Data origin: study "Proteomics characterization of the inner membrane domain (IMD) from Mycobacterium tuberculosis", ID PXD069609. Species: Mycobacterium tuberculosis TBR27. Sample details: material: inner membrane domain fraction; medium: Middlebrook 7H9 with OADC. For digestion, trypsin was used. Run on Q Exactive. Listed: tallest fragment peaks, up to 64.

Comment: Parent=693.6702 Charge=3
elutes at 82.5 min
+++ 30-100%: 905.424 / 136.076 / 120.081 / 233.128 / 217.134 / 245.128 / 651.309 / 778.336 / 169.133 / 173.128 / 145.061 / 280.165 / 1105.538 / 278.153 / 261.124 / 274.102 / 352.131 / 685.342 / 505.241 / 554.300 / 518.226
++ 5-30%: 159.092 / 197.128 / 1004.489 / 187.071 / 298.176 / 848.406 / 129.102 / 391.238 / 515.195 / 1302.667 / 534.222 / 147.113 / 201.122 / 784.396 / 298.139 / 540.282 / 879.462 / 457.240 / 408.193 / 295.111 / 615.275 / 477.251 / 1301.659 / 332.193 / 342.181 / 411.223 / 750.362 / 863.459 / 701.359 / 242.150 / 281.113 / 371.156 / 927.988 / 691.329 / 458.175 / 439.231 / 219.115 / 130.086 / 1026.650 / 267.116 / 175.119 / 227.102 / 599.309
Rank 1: SGEPFPYPVTVGYMYIMK, 99%
PTMs: none
Chemical formula: C99H143N19O26S2
Calculated monoisotopic mass: 2077.9893 Da
Share of listed intensity explained: 75%
Backbone bonds with an ion: 15 of 17
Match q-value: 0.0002
Neutral mass: 2077.989 Da
Fragment ions: 905.424 = y7 | 136.076 = immonium Y | 120.081 = immonium F | 217.134 = int(PF-CO) | 245.128 = int(PF) | 778.336 = b7 | 169.133 = int(PV-CO) | 173.128 = int(VT-CO) | 145.061 = b2 | 280.165 = int(PVT-H2O) | 1105.538 = y9 | 278.153 = y2 | 261.124 = y2-NH3 | 274.102 = b3 | 352.131 = int(GYM) | 685.342 = y5 | 505.241 = int(PFPY) | 554.300 = y4 | 518.226 = b5 | 197.128 = int(PV) | 1004.489 = y8 | 187.071 = int(GE) | 298.176 = int(PVT) | 848.406 = y6 | 129.102 = y1-H2O | 391.238 = y3 | 515.195 = int(GYMY) | 1302.667 = y11+i | 147.113 = y1 | 201.122 = int(VT) | 457.240 = int(PYPV) | 408.193 = int(FPY) | 295.111 = int(YM) | 615.275 = b6 | 1301.659 = y11 | 342.181 = int(PFP) | 701.359 = int(PFPYPV) | 371.156 = b4 | 458.175 = int(YMY) | 130.086 = y1-NH3 | 267.116 = int(YM-CO) | 227.102 = int(EP)